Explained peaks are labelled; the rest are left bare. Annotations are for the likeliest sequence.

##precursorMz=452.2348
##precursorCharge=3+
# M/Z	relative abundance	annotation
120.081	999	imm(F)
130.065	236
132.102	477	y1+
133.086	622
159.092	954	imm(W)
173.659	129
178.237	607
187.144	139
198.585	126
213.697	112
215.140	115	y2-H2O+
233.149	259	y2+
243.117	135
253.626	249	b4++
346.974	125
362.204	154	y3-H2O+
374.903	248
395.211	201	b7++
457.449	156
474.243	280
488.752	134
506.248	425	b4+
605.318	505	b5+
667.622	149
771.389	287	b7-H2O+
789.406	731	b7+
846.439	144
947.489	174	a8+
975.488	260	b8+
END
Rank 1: HRPDVPSWFTI
Conf.: very strong, 99%
Modified residues: none
Formula: C64H91N17O16
Calculated mass: 1353.6830 Da
Mass error: -0.3 ppm
Cleavages seen: 6 of 10
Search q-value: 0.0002
Source protein: Large ribosomal subunit protein uL23m (LOC113503410, A0A7E5WKE2)
Protein positions: 139-149
Protein's organism: Trichoplusia ni
Measured neutral mass: 1353.683 Da

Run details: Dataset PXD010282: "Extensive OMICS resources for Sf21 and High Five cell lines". The study covers Spodoptera frugiperda and Trichoplusia ni. Sample conditions: strain: High Five; material: cells; extract: tryptic peptides, high pH reversed-phase prefractionated; method: MaxQuant Andromeda peak list, HCD FTMS. The digestion used trypsin. The software merged each recognised isotope cluster into one peak at charge 1.